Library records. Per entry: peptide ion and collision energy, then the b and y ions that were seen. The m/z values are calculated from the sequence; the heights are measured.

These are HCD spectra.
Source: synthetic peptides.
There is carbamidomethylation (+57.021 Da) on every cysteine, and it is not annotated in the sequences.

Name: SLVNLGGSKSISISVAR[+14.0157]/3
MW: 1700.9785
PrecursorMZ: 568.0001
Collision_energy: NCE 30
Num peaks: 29
189.135 110 y1
201.123 559 b2
260.172 40 y2
300.192 100 b3
359.240 90 y3
414.235 70 b4
446.272 380 y4
487.803 50 y9^2
527.319 70 b5
531.319 40 y10^2
559.356 140 y5
559.830 90 y11^2
588.341 819 y12^2
644.883 480 y13^2
646.388 480 y6
701.904 959 y14^2
728.394 20 b8
751.438 999 y15^2
757.433 40 b16^2
759.472 110 y7
846.504 320 y8
856.489 30 b9
943.521 90 b10
974.599 40 y9
1056.605 10 b11
1061.631 10 y10
1118.653 20 y11
1143.637 20 b12
1175.674 60 y12

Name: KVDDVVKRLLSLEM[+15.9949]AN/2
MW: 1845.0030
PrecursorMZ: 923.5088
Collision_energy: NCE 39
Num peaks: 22
133.061 838 y1
204.098 676 y2
228.171 451 b2
343.198 838 b3
351.133 483 y3
458.225 773 b4
480.176 129 y4
557.293 580 b5
583.866 322 b10^2
627.382 387 b11^2
656.361 322 b6
683.924 516 b12^2
748.446 999 b13^2
821.963 193 b14^2
940.557 451 b8
1053.641 290 b9
1062.561 129 y9
1166.726 451 b10
1190.656 129 y10
1289.725 129 y11
1366.842 161 b12
1495.884 193 b13

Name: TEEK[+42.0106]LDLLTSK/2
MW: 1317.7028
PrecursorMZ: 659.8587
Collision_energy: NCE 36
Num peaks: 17
147.113 250 y1
231.098 979 b2
234.145 599 y2
335.193 999 y3
360.140 130 b3
448.277 509 y4
480.292 60 y8^2
530.246 130 b4
561.361 500 y5
643.330 30 b5
676.388 769 y6
758.357 50 b6
789.472 859 y7
871.441 20 b7
959.577 290 y8
1088.620 310 y9
1217.662 20 y10

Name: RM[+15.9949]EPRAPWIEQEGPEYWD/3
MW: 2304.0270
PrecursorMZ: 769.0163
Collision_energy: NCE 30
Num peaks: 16
134.045 30 y1
320.124 390 y2
433.186 100 b3
483.187 50 y3
520.758 40 b8^2
577.300 100 b9^2
641.822 130 b10^2
705.851 110 b11^2
709.283 20 y5
757.377 30 b6
766.304 20 y6
770.372 260 b12^2
798.883 370 b13^2
847.409 20 b14^2
911.931 999 b15^2
993.462 480 b16^2

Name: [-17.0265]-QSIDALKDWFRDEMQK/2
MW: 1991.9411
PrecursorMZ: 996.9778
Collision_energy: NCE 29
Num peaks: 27
147.113 80 y1
275.171 170 y2
312.155 70 b3
406.212 220 y3
427.182 769 b4
498.219 879 b5
535.254 230 y4
611.304 150 b6
691.830 260 y10^2
748.372 180 y11^2
783.890 999 y12^2
794.376 90 b13^2
806.383 150 y6
841.404 200 y13^2
854.425 579 b8
859.896 170 b14^2
923.925 470 b15^2
953.451 150 y7
1040.505 80 b9
1139.530 529 y8
1254.557 619 y9
1382.652 400 y10
1458.701 200 b12
1495.736 110 y11
1587.744 130 b13
1681.800 70 y13
1718.784 160 b14

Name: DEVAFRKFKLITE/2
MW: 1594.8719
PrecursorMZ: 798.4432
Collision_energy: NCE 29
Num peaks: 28
148.060 50 y1
245.077 310 b2
249.108 270 y2
344.145 160 b3
362.192 40 y3
415.182 50 b4
475.276 30 y4
497.261 10 b8^2
561.309 190 b9^2
591.356 10 y9^2
603.371 70 y5
617.851 400 b10^2
626.874 30 y10^2
674.393 999 b11^2
676.408 140 y11^2
718.352 50 b6
724.917 440 b12^2
740.930 140 y12^2
750.440 20 y6
846.447 70 b7
878.535 20 y7
993.515 70 b8
1034.636 30 y8
1121.610 140 b9
1181.704 30 y9
1234.694 80 b10
1252.741 40 y10
1347.778 30 b11

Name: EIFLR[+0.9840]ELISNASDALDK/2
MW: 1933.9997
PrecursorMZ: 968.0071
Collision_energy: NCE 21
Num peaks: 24
147.113 250 y1
262.140 280 y2
375.224 100 y3
446.261 460 y4
503.286 90 b4
648.320 250 y6
660.372 100 b5
719.357 509 y7
773.410 110 y14^2
789.414 70 b6
833.400 659 y8
846.944 220 y15^2
894.954 300 b16^2
902.498 260 b7
903.486 250 y16^2
920.432 999 y9
1015.582 460 b8
1033.516 380 y10
1102.614 130 b9
1146.600 270 y11
1216.657 340 b10
1275.643 290 y12
1489.753 460 b13
1788.901 230 b16

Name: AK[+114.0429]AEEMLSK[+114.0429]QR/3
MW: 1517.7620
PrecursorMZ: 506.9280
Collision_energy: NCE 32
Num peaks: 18
175.119 80 y1
273.161 20 y3^2
303.178 160 y2
314.182 60 b2
316.677 70 y4^2
322.156 10 b5^2
373.219 40 y5^2
385.219 30 b3
438.740 10 y6^2
514.262 50 b4
545.315 230 y3
632.347 999 y4
643.305 270 b5
745.432 310 y5
774.345 250 b6
876.472 50 y6
887.429 30 b7
1005.515 20 y7